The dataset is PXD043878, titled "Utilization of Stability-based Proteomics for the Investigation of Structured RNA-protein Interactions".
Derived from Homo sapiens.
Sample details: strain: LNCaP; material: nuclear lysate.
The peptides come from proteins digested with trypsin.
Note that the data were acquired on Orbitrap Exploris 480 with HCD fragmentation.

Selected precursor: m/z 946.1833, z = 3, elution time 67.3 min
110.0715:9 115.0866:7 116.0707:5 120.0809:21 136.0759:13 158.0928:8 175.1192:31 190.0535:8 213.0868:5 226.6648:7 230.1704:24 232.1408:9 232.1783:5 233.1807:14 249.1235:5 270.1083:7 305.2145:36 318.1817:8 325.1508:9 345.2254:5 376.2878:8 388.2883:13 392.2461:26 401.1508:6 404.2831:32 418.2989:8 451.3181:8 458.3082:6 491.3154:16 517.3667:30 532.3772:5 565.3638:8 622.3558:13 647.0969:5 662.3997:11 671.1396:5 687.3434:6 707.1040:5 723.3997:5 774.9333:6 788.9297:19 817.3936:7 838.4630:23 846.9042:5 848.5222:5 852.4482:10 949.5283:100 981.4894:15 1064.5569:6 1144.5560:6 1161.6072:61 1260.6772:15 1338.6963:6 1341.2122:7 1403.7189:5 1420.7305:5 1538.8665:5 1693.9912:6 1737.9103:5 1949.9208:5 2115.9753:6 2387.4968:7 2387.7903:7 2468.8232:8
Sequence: (+304.21)-SVMTEEYK(+304.21)VPDGMVGFIIGR (0.99)
Calculated monoisotopic mass: 2835.5160 Da
Mass error: +4.3 ppm
Explained intensity: 61%
Backbone bonds with an ion: 16 of 19
Neutral mass: 2835.528 Da
Peak annotations:
110.0715 9 ?
115.0866 7 ?
116.0707 5 ?
120.0809 21 F immonium
136.0759 13 Y immonium
158.0928 8 y1-NH3+
175.1192 31 y1+
190.0535 8 ?
213.0868 5 PD internal
226.6648 7 ?
230.1704 24 ?
232.1408 9 y2+
232.1783 5 ?
233.1807 14 ?
249.1235 5 ?
270.1083 7 PDG internal
305.2145 36 intact tag
318.1817 8 GFI internal
325.1508 9 ?
345.2254 5 y3+
376.2878 8 ?
388.2883 13 ?
392.2461 26 b1+
401.1508 6 PDGM internal
404.2831 32 ?
418.2989 8 ?
451.3181 8 ?
458.3082 6 y4+
491.3154 16 b2+
517.3667 30 ?
532.3772 5 K(+304.21)V internal
565.3638 8 ?
622.3558 13 b3+
647.0969 5 ?
662.3997 11 y6+
671.1396 5 ?
687.3434 6 ?
707.1040 5 ?
723.3997 5 b4+
774.9333 6 ?
788.9297 19 b8++
817.3936 7 ?
838.4630 23 b9++
846.9042 5 ?
848.5222 5 ?
852.4482 10 b5+
949.5283 100 y9+
981.4894 15 b6+
1064.5569 6 y10+
1144.5560 6 b7+
1161.6072 61 y11+
1260.6772 15 y12+
1338.6963 6 ?
1341.2122 7 ?
1403.7189 5 ?
1420.7305 5 ?
1538.8665 5 ?
1693.9912 6 ?
1737.9103 5 ?
1949.9208 5 ?
2115.9753 6 ?
2387.4968 7 ?
2387.7903 7 ?
2468.8232 8 ?